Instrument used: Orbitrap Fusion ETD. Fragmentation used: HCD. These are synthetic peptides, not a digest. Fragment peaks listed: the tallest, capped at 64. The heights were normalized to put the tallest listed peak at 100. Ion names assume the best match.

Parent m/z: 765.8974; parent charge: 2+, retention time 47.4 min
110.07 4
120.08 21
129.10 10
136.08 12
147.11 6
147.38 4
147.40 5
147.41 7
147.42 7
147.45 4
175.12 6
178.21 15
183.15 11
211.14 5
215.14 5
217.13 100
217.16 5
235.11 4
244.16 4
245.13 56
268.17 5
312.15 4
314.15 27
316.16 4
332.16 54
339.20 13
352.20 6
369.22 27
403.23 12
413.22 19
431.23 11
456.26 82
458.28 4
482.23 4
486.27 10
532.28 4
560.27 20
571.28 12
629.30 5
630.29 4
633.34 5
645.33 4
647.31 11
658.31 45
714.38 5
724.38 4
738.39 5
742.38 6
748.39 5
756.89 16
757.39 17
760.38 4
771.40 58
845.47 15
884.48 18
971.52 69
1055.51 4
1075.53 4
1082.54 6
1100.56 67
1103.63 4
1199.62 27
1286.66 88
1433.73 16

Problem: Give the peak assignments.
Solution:
mz,ion
175.12,y1 +R
369.22,y3 +PP
456.26,y4 +S
571.28,y5 +D
658.31,y6 +S
771.40,y7 +L
884.48,y8 +L
971.52,y9 +S
1100.56,y10 +E
1199.62,y11 +V
1286.66,y12 +S
1433.73,y13 +F
245.13,b2 +PF
332.16,b3 +S
431.23,b4 +V
560.27,b5 +E
647.31,b6 +S
760.38,b7 +L
1075.53,b10 +LSD
352.20,y3-NH3
1082.54,y10-H2O
314.15,b3-H2O
413.22,b4-H2O
629.30,b6-H2O
742.38,b7-H2O
217.13,a2
403.23,a4
532.28,a5
756.89,parent-H2O++
235.11,int. FS
120.08,immonium F
630.29,b6-H2O 13C
757.39,parent-H2O++ 13C

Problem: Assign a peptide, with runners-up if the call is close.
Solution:
#1 PFSVESLLSDSPPR (99%)